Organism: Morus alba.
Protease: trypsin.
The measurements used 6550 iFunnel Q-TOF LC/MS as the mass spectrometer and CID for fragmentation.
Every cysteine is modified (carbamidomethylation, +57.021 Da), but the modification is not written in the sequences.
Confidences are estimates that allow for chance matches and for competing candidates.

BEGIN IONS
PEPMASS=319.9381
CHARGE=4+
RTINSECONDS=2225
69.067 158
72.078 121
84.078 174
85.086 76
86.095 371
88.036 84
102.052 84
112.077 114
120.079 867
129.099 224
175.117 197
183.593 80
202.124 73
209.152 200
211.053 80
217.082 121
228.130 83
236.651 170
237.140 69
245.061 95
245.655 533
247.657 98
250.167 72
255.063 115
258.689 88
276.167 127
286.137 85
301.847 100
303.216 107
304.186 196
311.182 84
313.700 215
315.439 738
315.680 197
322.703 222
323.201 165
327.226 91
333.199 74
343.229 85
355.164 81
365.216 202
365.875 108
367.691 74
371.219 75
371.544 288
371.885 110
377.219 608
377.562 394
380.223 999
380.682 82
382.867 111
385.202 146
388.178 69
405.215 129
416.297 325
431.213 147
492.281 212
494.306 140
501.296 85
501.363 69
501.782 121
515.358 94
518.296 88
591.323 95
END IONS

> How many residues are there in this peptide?
10 amino acid residues.

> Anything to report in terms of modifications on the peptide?
Negative.

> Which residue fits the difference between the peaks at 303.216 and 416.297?
Difference 113.081, in line with leucine or isoleucine (L/I) (residue mass 113.084).

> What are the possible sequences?
FKEIDEVIKR - confident, 99%

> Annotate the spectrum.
{"imm V": 72.08, "imm L/I": 86.10, "imm F": 120.08, "y1": 175.12, "b2": 276.17, "y2": 303.22, "y5-H2O++": 313.70, "prec-H2O++++": 315.44, "prec-NH3++++": 315.68, "y5++": 322.70, "y6-H2O++": 371.22, "y9+++": 377.22, "y6++": 380.22, "b3-NH3": 388.18, "b3": 405.22, "y3": 416.30, "b7++": 431.21, "y8-H2O++": 492.28, "y4": 515.36, "b4": 518.30}

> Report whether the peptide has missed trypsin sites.
Missed cleavages: 2; C-terminal to K2 and K9.

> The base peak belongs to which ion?
The ion y6++ gives the peak at m/z 380.223; it corresponds to the last 6 residues (DEVIKR), charge 2+.

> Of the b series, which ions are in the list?
b2, b3, b4 and b7.

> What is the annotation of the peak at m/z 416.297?
mz=416.297; ion=y3; description=the last 3 residues (IKR), charge 1+